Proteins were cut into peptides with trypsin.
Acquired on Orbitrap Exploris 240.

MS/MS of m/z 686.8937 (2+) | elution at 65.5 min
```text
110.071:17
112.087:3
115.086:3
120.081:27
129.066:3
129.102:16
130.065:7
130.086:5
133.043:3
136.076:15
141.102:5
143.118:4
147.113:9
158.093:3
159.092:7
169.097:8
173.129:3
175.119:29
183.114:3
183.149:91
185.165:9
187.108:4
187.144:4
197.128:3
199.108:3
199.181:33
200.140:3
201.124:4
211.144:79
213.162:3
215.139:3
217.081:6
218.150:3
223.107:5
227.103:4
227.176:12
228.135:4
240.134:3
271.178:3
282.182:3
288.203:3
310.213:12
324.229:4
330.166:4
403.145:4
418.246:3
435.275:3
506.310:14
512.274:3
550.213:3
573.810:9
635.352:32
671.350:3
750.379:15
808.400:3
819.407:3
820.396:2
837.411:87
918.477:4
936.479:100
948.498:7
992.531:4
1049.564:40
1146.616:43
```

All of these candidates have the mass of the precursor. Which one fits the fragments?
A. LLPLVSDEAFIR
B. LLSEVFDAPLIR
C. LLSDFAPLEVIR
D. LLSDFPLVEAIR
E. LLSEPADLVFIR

Choose A, LLPLVSDEAFIR.

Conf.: 99%
Explained peaks: 112.087 [immonium R-NH3], 120.081 [immonium F], 158.093 [y1-NH3], 169.097 [internal VS-H2O], 175.119 [y1], 183.149 [internal LP-CO], 185.165 [internal LV-CO], 187.108 [internal VS], 199.181 [a2], 211.144 [internal LP], 213.162 [internal LV], 227.176 [b2], 271.178 [y2-NH3], 288.203 [y2], 310.213 [internal PLV], 324.229 [b3], 403.145 [internal SDEA], 418.246 [y3-NH3], 435.275 [y3], 506.310 [y4], 512.274 [internal PLVSD], 573.810 [y10^2], 635.352 [y5], 750.379 [y6], 819.407 [y7-H2O], 837.411 [y7], 918.477 [y8-H2O], 936.479 [y8], 1049.564 [y9], 1146.616 [y10]